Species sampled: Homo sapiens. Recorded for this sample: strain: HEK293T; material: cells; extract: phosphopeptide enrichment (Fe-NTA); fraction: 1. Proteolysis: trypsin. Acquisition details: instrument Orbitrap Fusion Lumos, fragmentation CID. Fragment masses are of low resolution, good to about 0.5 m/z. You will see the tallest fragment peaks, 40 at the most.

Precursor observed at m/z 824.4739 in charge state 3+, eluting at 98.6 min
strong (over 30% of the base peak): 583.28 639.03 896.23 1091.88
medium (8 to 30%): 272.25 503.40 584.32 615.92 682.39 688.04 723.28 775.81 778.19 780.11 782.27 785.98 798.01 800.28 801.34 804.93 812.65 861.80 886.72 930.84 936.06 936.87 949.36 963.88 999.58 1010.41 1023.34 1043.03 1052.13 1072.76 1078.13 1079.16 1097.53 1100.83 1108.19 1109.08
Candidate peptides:
1) (tmt)-VSSPLSPLSPGIK(tmt)S(ph)PTIPR (prob. 98%)
Modified residues: a TMT 6/10/11-plex tag on the N-terminus, a TMT 6/10/11-plex tag on K13 and phosphorylation on S14
Chemical formula: C103[13C]8H190N25[15N]2O33P
Calculated monoisotopic mass: 2470.3966 Da
Matched intensity: 50%
Bonds covered: 7 of 18
Measured neutral mass: 2470.400 Da
Peak assignments:
272.25,y2
503.40,b3
583.28,y5
584.32,y5 M+1
639.03,y10-98^2 or y9^2
688.04,y10^2
800.28,b6
801.34,b6 M+1
861.80,b13^2
896.23,b14-98^2
936.06,b14-18^2 or y16-98^2
1010.41,b8
1091.88,b17-18^2
1097.53,b9
1100.83,b17^2